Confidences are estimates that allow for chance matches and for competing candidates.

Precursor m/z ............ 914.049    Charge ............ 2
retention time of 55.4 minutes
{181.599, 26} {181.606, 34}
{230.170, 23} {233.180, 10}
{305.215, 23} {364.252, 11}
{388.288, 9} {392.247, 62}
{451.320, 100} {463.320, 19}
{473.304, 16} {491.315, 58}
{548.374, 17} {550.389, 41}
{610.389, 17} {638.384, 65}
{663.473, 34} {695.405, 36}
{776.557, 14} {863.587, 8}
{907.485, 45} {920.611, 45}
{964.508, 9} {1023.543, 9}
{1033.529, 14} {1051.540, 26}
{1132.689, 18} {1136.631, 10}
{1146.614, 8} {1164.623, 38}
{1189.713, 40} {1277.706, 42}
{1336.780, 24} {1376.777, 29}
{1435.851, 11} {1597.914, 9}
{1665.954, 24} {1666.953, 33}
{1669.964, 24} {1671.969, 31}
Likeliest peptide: (tmtpro)-SVFGPDGSLLVK(tmtpro)
Estimated confidence: confident, 99%
Molecular formula: C72[13C]14H141N15[15N]4O23 | Calculated mass: 1826.0799 Da | Share of listed intensity explained: 79% | Cleavages seen: 10 of 11 | From protein: Omega-amidase NIT2 (Nit2, Q9JHW2) | Location: 98-109 | Protein's organism: Mus musculus | Neutral mass: 1826.083 Da | Termini: one end was not made by the enzyme | Residues whose order the peaks leave open: P5-D6
Peak assignments:
ion	m/z
y(1)	451.320
y(2)	550.389
y(3)	663.473
y(4)	776.557
y(5)	863.587
y(6)	920.611
y(8)	1132.689
y(9)	1189.713
y(10)	1336.780
y(11)	1435.851
b(1)	392.247
b(2)	491.315
b(3)	638.384
b(4)	695.405
b(6)	907.485
b(7)	964.508
b(8)	1051.540
b(9)	1164.623
b(10)	1277.706
b(11)	1376.777
b(2)-H2O	473.304
b(8)-H2O	1033.529
b(9)-H2O	1146.614
a(1)	364.252
a(2)	463.320
a(3)	610.389
a(8)	1023.543
a(9)	1136.631
intact tag	305.215

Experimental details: Sample: Mus musculus. Recorded for this sample: multiplex: pooled TMTpro-16plex channels of mixed experimental conditions. Digested with trypsin. Which instrument and fragmentation? Orbitrap Eclipse and HCD.